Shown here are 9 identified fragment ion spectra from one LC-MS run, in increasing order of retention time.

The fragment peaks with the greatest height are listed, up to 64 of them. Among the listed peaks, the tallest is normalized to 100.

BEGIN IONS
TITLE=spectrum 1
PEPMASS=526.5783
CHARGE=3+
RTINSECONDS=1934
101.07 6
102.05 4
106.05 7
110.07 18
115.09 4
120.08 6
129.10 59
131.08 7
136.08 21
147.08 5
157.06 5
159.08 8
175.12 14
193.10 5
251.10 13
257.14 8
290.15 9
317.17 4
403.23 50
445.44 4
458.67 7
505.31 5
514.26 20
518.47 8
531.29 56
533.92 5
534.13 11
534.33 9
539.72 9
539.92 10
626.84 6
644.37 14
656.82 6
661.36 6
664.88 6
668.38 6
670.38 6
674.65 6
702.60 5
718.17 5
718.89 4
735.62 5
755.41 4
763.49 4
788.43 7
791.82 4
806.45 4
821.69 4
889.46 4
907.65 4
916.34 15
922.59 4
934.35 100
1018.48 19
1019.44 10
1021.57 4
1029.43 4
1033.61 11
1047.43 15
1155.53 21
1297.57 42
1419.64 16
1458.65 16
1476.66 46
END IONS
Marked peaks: 175.12 = y1, 290.15 = y2, 403.23 = y3, 531.29 = y4, 644.37 = y5, 1018.48 = y9, 1155.53 = y10, 1419.64 = y12, 1476.66 = y13, 159.08 = b2, 934.35 = b9, 1047.43 = b10, 514.26 = y4-NH3, 257.14 = y4-H2O++, 1458.65 = y13-H2O, 916.34 = b9-H2O, 458.67 = b9-H2O++, 1029.43 = b10-H2O, 131.08 = a2, 1019.44 = a10, 101.07 = Imm-Q, 110.07 = Imm-H, 136.08 = Imm-Y
Rank 1: TGTYHGDSDLQLDR
Posterior probability: 99%
PTMs: none

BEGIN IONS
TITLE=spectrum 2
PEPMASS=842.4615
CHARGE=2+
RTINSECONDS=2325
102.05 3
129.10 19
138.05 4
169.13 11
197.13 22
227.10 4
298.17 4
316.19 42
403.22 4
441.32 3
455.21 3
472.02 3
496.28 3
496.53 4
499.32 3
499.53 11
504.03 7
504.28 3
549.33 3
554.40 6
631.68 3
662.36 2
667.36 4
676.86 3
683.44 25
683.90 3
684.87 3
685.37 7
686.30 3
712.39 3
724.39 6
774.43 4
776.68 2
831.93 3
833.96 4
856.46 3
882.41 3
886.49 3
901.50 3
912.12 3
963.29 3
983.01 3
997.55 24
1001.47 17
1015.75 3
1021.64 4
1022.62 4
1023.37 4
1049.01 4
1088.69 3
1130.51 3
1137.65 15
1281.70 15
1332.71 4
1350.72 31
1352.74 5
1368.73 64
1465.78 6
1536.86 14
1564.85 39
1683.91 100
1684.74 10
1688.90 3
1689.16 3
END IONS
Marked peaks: 316.19 = y3, 403.22 = y4, 1001.47 = y10, 1130.51 = y11, 441.32 = b4, 554.40 = b5, 683.44 = b6, 1022.62 = b9, 1137.65 = b10, 1281.70 = b12, 1368.73 = b13, 684.87 = b13++, 1465.78 = b14, 1564.85 = b15, 102.05 = y1-H2O, 298.17 = y3-H2O, 1350.72 = b13-H2O, 724.39 = b14-H2O++, 1536.86 = a15, 1683.91 = parent, 169.13 = int. PV-CO, 197.13 = int. PV, 227.10 = int. EP, 455.21 = int. PELD, 499.32 = int. KKIE
Rank 1: LAKKIEPELDGSSPVT
Posterior probability: 99%
PTMs: none

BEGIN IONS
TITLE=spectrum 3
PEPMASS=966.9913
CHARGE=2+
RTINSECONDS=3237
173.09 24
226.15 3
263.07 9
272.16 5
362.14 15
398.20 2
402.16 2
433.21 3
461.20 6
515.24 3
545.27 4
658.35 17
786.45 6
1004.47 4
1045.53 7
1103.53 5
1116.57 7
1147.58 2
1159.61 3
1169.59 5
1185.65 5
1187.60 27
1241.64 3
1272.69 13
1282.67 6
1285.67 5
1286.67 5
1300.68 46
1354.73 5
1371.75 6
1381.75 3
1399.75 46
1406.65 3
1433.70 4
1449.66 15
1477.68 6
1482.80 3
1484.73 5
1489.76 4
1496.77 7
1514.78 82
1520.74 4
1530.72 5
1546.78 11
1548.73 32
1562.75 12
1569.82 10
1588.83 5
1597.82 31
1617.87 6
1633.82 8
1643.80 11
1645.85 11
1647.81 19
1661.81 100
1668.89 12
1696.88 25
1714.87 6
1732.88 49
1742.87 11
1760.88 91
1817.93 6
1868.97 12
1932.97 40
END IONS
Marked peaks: 173.09 = y2, 272.16 = y3, 1817.93 = y18, 398.20 = b4, 545.27 = b5, 658.35 = b6, 786.45 = b7, 1045.53 = b10, 1116.57 = b11, 1187.60 = b12, 1300.68 = b13, 1399.75 = b14, 1514.78 = b15, 1661.81 = b16, 1760.88 = b17, 1645.85 = y16-H2O, 1169.59 = b12-H2O, 1282.67 = b13-H2O, 1381.75 = b14-H2O, 1496.77 = b15-H2O, 1597.82 = b16-CH4SO, 1643.80 = b16-H2O, 1696.88 = b17-CH4SO, 1742.87 = b17-H2O, 1159.61 = a12, 1272.69 = a13, 1633.82 = a16, 1732.88 = a17, 1932.97 = parent, 226.15 = int. PK, 263.07 = int. DM(ox), 362.14 = int. VDM(ox), 461.20 = int. VDM(ox)V
Rank 1: DGPKFLKSGDAAIVDM(ox)VPG
Posterior probability: 99%
PTMs: oxidation on M16

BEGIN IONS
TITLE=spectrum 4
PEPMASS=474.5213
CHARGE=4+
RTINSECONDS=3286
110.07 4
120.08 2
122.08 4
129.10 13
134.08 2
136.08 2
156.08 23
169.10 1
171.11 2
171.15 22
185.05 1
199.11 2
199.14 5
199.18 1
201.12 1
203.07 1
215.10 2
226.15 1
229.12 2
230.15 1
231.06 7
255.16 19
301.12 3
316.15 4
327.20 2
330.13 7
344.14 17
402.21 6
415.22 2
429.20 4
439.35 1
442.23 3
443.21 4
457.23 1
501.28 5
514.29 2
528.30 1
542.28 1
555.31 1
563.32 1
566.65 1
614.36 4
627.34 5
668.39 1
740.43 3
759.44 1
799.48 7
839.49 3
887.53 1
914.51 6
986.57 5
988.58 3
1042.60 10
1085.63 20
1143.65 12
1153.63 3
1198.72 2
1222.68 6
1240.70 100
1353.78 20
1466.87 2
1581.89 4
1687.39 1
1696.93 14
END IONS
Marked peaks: 156.08 = y1, 402.21 = y3, 501.28 = y4, 614.36 = y5, 799.48 = y7, 914.51 = y8, 1042.60 = y9, 1143.65 = y10, 1240.70 = y11, 1353.78 = y12, 1466.87 = y13, 1581.89 = y14, 1696.93 = y15, 199.14 = b2, 429.20 = b4, 542.28 = b5, 563.32 = y10-H2O++, 1222.68 = y11-H2O, 668.39 = y12-H2O++, 171.15 = a2, 514.29 = a5, 171.11 = int. PT-CO, 199.11 = int. PT, 201.12 = int. DL-CO, 203.07 = int. DD-CO, 215.10 = int. VD, 229.12 = int. DL, 230.15 = int. TK, 231.06 = int. DD, 327.20 = int. PTK, 330.13 = int. VDD, 344.14 = int. DDL, 442.23 = int. PTKD, 443.21 = int. VDDL, 457.23 = int. DDLL, 627.34 = int. PTKDGK, 110.07 = Imm-H, 120.08 = Imm-F
Rank 1: VVDDLLPTKDGKLVFVH
Posterior probability: 99%
PTMs: none

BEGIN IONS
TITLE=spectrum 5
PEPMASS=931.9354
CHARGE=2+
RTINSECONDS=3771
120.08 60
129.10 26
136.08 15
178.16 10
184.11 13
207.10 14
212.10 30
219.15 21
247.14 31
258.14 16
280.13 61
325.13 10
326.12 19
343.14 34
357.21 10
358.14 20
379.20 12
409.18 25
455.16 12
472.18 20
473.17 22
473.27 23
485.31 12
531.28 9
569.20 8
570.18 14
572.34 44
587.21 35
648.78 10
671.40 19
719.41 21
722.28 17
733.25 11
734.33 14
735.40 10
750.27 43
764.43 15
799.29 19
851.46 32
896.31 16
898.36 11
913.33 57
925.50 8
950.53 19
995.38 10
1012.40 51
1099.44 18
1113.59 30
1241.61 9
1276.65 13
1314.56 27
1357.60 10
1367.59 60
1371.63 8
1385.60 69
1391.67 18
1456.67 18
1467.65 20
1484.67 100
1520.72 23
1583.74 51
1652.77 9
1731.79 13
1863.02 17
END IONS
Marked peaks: 280.13 = y3, 379.20 = y4, 764.43 = y8, 851.46 = y9, 950.53 = y10, 1113.59 = y11, 1276.65 = y12, 1391.67 = y13, 1520.72 = y14, 212.10 = b2, 343.14 = b3, 472.18 = b4, 587.21 = b5, 750.27 = b6, 913.33 = b7, 1012.40 = b8, 1099.44 = b9, 1314.56 = b11, 1385.60 = b12, 1484.67 = b13, 1583.74 = b14, 1731.79 = y16-NH3, 325.13 = b3-H2O, 326.12 = b3-NH3, 455.16 = b4-NH3, 569.20 = b5-H2O, 570.18 = b5-NH3, 733.25 = b6-NH3, 896.31 = b7-NH3, 995.38 = b8-NH3, 648.78 = b11-H2O++, 1367.59 = b12-H2O, 1467.65 = b13-NH3, 734.33 = b13-NH3++, 184.11 = a2, 722.28 = a6, 1357.60 = a12, 1456.67 = a13, 219.15 = int. VF-CO, 247.14 = int. VF, 258.14 = int. SAV, 357.21 = int. SAVV, 358.14 = int. PME, 473.17 = int. PMED, 799.29 = int. PMEDYY, 120.08 = Imm-F, 136.08 = Imm-Y
Rank 1: NPMEDYYVSKSAVVFGG
Posterior probability: 99%
PTMs: none

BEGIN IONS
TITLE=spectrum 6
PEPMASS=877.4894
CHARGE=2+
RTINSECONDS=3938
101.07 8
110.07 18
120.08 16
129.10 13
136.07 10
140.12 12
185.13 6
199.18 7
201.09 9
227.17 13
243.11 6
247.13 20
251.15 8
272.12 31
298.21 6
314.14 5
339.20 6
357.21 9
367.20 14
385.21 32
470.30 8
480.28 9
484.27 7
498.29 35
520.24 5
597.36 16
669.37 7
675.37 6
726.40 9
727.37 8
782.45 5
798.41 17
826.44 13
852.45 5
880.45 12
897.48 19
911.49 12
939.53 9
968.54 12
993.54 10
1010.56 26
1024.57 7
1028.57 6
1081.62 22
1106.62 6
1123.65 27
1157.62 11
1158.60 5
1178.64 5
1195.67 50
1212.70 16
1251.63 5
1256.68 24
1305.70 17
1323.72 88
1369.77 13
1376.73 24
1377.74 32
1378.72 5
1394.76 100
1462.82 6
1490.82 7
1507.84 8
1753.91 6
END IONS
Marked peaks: 247.13 = y2, 1028.57 = y9, 1157.62 = y10, 1256.68 = y11, 1369.77 = y12, 201.09 = b2, 272.12 = b3, 385.21 = b4, 498.29 = b5, 597.36 = b6, 726.40 = b7, 968.54 = b9, 1081.62 = b10, 1195.67 = b11, 1323.72 = b12, 1394.76 = b13, 1507.84 = b14, 1010.56 = y9-H2O, 367.20 = b4-H2O, 480.28 = b5-H2O, 1178.64 = b11-NH3, 1377.74 = b13-NH3, 1490.82 = b14-NH3, 357.21 = a4, 470.30 = a5, 185.13 = int. AL, 199.18 = int. LL-CO, 227.17 = int. LL, 243.11 = int. NQ, 298.21 = int. ALL, 314.14 = int. NQA, 101.07 = Imm-Q
Rank 1: EAALLVEKNLNQALLD
Posterior probability: 99%
PTMs: none

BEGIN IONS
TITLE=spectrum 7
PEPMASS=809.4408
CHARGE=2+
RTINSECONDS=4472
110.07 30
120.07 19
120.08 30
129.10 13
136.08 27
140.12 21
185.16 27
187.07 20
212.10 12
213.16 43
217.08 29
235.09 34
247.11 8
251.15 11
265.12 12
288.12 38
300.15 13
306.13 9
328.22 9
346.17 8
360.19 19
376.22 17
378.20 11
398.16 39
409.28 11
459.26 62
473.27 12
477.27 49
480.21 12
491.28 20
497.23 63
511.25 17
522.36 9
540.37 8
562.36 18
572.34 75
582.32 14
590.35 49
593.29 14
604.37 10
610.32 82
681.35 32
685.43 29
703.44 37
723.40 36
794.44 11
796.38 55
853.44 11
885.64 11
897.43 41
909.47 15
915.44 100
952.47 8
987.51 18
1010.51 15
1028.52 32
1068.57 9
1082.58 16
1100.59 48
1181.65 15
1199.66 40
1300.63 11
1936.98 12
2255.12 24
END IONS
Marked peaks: 120.07 = y1, 235.09 = y2, 306.13 = y3, 915.44 = y9, 1028.52 = y10, 213.16 = b2, 376.22 = b3, 477.27 = b4, 590.35 = b5, 703.44 = b6, 1100.59 = b10, 1199.66 = b11, 217.08 = y2-H2O, 288.12 = y3-H2O, 897.43 = y9-H2O, 1010.51 = y10-H2O, 459.26 = b4-H2O, 572.34 = b5-H2O, 685.43 = b6-H2O, 1082.58 = b10-H2O, 1181.65 = b11-H2O, 185.16 = a2, 562.36 = a5, 187.07 = int. GE, 212.10 = int. PN, 247.11 = int. YT-H2O, 265.12 = int. YT, 300.15 = int. IAD, 328.22 = int. TIL, 360.19 = int. YTI-H2O, 378.20 = int. YTI, 398.16 = int. PNGE, 491.28 = int. YTIL, 497.23 = int. PNGEV, 610.32 = int. PNGEVI, 136.08 = Imm-Y
Rank 1: LVYTILPNGEVIADT
Posterior probability: 99%
PTMs: none

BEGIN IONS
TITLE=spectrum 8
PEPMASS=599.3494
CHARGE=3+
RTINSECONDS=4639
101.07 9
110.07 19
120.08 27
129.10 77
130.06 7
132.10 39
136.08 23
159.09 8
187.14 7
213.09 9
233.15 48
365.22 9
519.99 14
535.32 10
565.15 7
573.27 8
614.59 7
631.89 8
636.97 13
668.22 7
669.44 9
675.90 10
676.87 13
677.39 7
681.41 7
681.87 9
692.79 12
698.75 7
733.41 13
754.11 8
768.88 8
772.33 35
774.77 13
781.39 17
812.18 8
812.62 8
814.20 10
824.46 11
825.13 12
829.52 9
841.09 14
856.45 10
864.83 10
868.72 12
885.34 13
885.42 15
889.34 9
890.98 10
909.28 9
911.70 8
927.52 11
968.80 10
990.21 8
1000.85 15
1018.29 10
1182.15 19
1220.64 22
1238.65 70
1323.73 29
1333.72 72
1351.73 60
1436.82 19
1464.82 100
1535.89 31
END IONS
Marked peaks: 132.10 = y1, 233.15 = y2, 213.09 = b2, 573.27 = b5, 927.52 = b8, 1238.65 = b11, 1351.73 = b12, 1464.82 = b13, 1220.64 = b11-H2O, 1333.72 = b12-H2O, 824.46 = b15-NH3++, 1323.73 = a12, 1436.82 = a13, 110.07 = Imm-H, 120.08 = Imm-F
Rank 1: DPVNFKLLSHSLLVTL
Posterior probability: 99%
PTMs: none
Further peaks fit a co-eluting peptide: KDMYSFLQDMGLKAF, charge 3, m/z 598.63; its peaks: 365.22 = y3, 535.32 = y5, 772.33 = b6, 781.39 = y7

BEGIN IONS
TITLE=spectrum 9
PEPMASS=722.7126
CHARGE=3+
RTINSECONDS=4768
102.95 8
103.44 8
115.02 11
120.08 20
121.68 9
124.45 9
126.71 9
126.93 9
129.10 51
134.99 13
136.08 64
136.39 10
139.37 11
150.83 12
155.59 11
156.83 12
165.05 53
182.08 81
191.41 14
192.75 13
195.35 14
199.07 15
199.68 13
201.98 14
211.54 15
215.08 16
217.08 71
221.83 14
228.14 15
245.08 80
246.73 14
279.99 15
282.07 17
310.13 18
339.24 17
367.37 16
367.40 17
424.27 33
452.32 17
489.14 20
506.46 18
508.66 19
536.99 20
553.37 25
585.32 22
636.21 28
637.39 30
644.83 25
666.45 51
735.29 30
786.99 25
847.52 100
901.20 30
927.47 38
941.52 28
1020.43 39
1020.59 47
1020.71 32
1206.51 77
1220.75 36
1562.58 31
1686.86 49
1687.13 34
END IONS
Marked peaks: 182.08 = y1, 637.39 = y5, 847.52 = y7, 424.27 = y7++, 245.08 = b2, 489.14 = b4, 636.21 = b5, 735.29 = b6, 1206.51 = b10, 927.47 = b16-H2O++, 217.08 = a2, 339.24 = int. PLK, 452.32 = int. LPLK, 553.37 = int. PLKLT, 666.45 = int. PLKLTI, 120.08 = Imm-F, 136.08 = Imm-Y
Rank 1: DEEDFVKVEDLPLKLTIY
Posterior probability: 90%
PTMs: none

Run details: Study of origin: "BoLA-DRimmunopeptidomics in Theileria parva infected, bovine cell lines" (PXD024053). Taxon: Bos taurus. Immunopeptidomics of Theileria parva-infected bovine lymphocyte cell lines with defined BoLA genotypes, to identify parasite peptides presented by BoLA-I and BoLA-DR as candidate T-cell antigens. These runs hold BoLA-DR (ILA-21) eluted peptides from individual cell lines, split into pooled odd and even HPLC fractions. These are peptides measured without any protease digest.